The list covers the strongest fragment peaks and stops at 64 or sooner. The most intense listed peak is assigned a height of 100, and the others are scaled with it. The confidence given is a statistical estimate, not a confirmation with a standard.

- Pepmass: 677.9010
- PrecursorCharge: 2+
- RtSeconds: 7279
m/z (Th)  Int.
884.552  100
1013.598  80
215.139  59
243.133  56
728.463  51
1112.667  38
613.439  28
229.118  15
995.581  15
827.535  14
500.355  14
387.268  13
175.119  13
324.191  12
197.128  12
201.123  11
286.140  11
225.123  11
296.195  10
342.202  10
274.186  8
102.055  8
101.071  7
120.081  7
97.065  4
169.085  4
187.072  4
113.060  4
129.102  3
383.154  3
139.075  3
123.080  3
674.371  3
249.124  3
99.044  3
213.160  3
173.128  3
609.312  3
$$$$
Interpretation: ELVEGVDILIVR
Confidence in the match: 99%
Lower-ranked matches: -
Mods: none
Chemical formula: C61H107N15O19
Cleavages seen: 10 of 11
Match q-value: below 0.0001
Protein's organism: Chlamydomonas reinhardtii
Residues whose order the peaks leave open: E1-L2
Interpreted peaks: {"y1": 175.119, "y2": 274.186, "y3": 387.268, "y4": 500.355, "y5": 613.439, "y6": 728.463, "y7": 827.535, "y8": 884.552, "y9": 1013.598, "y10": 1112.667, "b2": 243.133, "b3": 342.202, "y9-H2O": 995.581, "b2-H2O": 225.123, "b3-H2O": 324.191, "a1": 102.055, "a2": 215.139, "int. EG": 187.072, "int. VE-CO": 201.123, "int. LV": 213.160, "int. VE": 229.118, "int. VEG": 286.140}

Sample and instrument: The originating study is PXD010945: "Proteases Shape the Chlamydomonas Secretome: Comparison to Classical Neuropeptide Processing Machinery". The sample material stems from Chlamydomonas reinhardtii. Cleaved with trypsin. For these measurements the instrument was Orbitrap Fusion.